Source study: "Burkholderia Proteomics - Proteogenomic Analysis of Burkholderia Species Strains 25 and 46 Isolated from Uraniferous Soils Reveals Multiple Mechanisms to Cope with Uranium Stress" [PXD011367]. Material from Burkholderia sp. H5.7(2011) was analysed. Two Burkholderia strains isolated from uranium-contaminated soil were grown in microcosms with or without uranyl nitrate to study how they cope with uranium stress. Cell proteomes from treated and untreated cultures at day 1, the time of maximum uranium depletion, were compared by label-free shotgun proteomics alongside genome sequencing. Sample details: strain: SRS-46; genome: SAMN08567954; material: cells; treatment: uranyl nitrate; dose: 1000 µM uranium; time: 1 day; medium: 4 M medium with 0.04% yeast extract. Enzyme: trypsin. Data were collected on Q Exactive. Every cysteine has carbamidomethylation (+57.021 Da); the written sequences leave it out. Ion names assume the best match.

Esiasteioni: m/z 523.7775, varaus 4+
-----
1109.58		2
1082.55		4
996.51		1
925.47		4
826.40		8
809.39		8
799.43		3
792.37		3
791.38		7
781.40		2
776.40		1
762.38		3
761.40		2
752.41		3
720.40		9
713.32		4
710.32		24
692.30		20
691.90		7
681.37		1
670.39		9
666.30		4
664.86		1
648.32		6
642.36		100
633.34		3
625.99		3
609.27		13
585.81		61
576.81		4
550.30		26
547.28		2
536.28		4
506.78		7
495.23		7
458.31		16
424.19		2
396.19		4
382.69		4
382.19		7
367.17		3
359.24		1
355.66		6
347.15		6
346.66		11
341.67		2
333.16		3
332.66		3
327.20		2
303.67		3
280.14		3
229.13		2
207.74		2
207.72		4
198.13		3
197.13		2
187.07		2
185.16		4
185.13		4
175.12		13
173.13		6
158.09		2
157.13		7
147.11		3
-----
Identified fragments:
ion	m/z
y1 +R	175.12
y3 +LA	359.24
y4 +V	458.31
y6 +PD	670.39
y7 +E	799.43
y9(2+) +GR	506.78
y10(2+) +S	550.30
y11(2+) +A	585.81
y12(2+) +I	642.36
y13(2+) +V	691.90
b3 +AAH	280.14
b4 +S	367.17
b5 +G	424.19
b6 +A	495.23
b7 +N	609.27
b8 +T	710.32
b8(2+)	355.66
b9 +V	809.39
y1-NH3	158.09
y2-NH3	229.13
y10-NH3	1082.55
y11-H2O(2+)	576.81
y12-H2O(2+)	633.34
b8-H2O	692.30
b8-H2O(2+)	346.66
b8-NH3(2+)	347.15
b9-H2O	791.38
b9-NH3	792.37
b9-H2O(2+)	396.19
IA-CO internal	157.13
IA internal	185.13
Top hit: AAHSGANTVIASGREPDVLAR
Conf.: 0.99
Error: -0.6 ppm
Backbone bonds with an ion: 15 of 20
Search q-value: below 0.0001
Protein match: Glutamate 5-kinase (proB, A0AA40RA99)
Position in protein: 228-248
Stretches of unproven order: A1-H3, G13-R14, P16-D17, L19-A20